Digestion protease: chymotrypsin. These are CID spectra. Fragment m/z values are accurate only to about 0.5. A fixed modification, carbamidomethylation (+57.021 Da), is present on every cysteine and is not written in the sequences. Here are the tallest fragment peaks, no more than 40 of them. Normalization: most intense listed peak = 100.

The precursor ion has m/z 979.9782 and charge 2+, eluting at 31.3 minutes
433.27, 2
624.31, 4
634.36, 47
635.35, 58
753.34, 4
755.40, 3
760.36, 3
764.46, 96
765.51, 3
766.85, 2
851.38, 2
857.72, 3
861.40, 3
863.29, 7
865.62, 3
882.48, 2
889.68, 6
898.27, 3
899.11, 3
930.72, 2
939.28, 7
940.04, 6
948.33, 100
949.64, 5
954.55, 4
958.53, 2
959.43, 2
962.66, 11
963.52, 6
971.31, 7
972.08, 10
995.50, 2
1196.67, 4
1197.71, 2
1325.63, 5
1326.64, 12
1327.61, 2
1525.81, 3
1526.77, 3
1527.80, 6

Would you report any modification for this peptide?
Yes. Present: oxidation on M2.

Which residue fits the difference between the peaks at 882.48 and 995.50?
Gap of 113.02 observed, consistent with residue mass 113.08 for leucine or isoleucine (L/I).

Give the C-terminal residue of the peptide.
Tyrosine [Y].

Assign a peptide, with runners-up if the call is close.
SM(ox)KASLENSLEETKGRY
Confidence in the match: confident
Alternatives: none close

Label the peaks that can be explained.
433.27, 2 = ?
624.31, 4 = y5
634.36, 47 = b6
635.35, 58 = ?
753.34, 4 = y6
755.40, 3 = ?
760.36, 3 = ?
764.46, 96 = ?
765.51, 3 = ?
766.85, 2 = ?
851.38, 2 = ?
857.72, 3 = ?
861.40, 3 = ?
863.29, 7 = ?
865.62, 3 = ?
882.48, 2 = y7
889.68, 6 = ?
898.27, 3 = ?
899.11, 3 = ?
930.72, 2 = ?
939.28, 7 = ?
940.04, 6 = ?
948.33, 100 = ?
949.64, 5 = ?
954.55, 4 = ?
958.53, 2 = ?
959.43, 2 = ?
962.66, 11 = ?
963.52, 6 = ?
971.31, 7 = ?
972.08, 10 = ?
995.50, 2 = y8
1196.67, 4 = y10
1197.71, 2 = y10 isotope
1325.63, 5 = y11
1326.64, 12 = ?
1327.61, 2 = ?
1525.81, 3 = y13
1526.77, 3 = y13 isotope
1527.80, 6 = ?

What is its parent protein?
Keratin, type I cytoskeletal 14 (KRT14, P02533), residues 350 to 366; it is shared, with other genes numbering 1.

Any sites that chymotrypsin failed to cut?
missed=2; after L6 and L10.